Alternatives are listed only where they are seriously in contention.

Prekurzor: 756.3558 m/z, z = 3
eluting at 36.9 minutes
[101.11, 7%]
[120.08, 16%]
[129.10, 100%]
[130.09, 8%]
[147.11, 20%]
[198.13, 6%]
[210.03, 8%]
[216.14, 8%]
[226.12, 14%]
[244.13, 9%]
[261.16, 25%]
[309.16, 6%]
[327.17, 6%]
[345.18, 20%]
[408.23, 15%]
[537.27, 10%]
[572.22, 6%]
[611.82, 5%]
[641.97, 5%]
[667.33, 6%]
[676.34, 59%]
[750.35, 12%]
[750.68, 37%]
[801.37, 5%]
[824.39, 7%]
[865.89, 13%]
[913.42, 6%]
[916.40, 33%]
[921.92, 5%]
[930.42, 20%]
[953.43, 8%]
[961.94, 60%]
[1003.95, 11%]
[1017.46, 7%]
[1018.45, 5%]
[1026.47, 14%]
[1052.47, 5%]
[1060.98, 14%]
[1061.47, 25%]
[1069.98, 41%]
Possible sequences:
1. KSEPNMNDERELSAEEFNK	almost certain, 99%
Molecular formula: C93H147N27O37S | Precursor mass error: +12.5 ppm | Bond coverage: 12 of 18 | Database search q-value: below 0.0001 | Neutral mass: 2266.046 Da
Peak annotations:
129.10  y1-H2O
961.94  y16^2
676.34  y11^2
1069.98  y18^2
750.68  precursor-NH3^3
916.40  b8
261.16  y2
1061.47  y18-NH3^2
930.42  b16^2
345.18  b3
147.11  y1
120.08  F immonium
408.23  y3
1060.98  b18^2
1026.47  y17^2
865.89  b15^2
750.35  precursor-H2O^3
1003.95  b17^2
537.27  y4
244.13  y2-NH3
130.09  y1-NH3
216.14  b2
953.43  y16-NH3^2
101.11  a1
1017.46  y17-H2O^2
824.39  y7
198.13  b2-H2O
572.22  internal PNMND
327.17  b3-H2O
913.42  y15^2
667.33  y11-H2O^2
801.37  b7
1052.47  b18-NH3^2
611.82  y10^2

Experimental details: Sample conditions: material: bacterial cells; medium: meat simulation medium; time: exponential growth phase. enzyme=trypsin. The fragmentation method was HCD, and the measurements were made on Q Exactive HF-X.